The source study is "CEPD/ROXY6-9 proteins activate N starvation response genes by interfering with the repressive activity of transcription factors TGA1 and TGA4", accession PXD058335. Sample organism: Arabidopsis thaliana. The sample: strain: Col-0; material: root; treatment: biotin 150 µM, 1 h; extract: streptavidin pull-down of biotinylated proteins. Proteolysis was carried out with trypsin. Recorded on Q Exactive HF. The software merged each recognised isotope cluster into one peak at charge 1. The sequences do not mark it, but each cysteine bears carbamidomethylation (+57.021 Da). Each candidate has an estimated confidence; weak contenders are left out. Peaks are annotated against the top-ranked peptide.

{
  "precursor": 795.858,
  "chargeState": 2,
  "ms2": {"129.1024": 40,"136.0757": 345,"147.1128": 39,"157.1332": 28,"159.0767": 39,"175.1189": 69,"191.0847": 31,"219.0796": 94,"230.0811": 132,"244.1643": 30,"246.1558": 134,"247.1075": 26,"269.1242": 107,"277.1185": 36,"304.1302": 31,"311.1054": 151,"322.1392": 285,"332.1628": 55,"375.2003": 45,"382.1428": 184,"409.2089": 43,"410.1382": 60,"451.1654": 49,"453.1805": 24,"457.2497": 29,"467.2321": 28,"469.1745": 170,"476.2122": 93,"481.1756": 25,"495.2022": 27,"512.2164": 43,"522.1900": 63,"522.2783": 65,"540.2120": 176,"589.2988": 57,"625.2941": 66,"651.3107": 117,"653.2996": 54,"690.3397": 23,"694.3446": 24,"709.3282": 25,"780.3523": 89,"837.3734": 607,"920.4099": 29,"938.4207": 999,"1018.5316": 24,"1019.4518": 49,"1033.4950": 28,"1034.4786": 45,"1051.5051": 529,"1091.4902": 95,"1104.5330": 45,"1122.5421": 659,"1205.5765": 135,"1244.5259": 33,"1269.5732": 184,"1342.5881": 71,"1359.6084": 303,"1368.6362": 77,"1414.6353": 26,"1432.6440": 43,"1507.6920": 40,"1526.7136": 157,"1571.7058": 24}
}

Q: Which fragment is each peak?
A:
  938.4207 y8
  1122.5421 y10
  837.3734 y7
  1051.5051 y9
  136.0757 immonium Y
  322.1392 b3
  382.1428 int AYM(ox)
  1269.5732 y11
  540.2120 b5
  469.1745 b4
  311.1054 int YM(ox)
  1205.5765 y11-CH4SO
  246.1558 y2
  651.3107 y5
  219.0796 int M(ox)A
  476.2122 b5-CH4SO
  780.3523 y6
  1368.6362 y12-CH4SO
  175.1189 y1
  589.2988 b6-CH4SO
  332.1628 int M(ox)AL
  653.2996 b6
  451.1654 b4-H2O
  375.2003 y3
  1034.4786 y9-NH3
  1104.5330 y10-H2O
  512.2164 a5
  1432.6440 y12
  159.0767 b2
  277.1185 int EF
  304.1302 b3-H2O
  191.0847 int M(ox)A-CO
  920.4099 y8-H2O
  1033.4950 y9-H2O
  1414.6353 y12-H2O
  453.1805 int AYM(ox)A

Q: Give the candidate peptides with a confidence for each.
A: SAYM(ox)ALTGEEFEAR (99%)

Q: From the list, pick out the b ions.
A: b2, b3, b4, b5 and b6.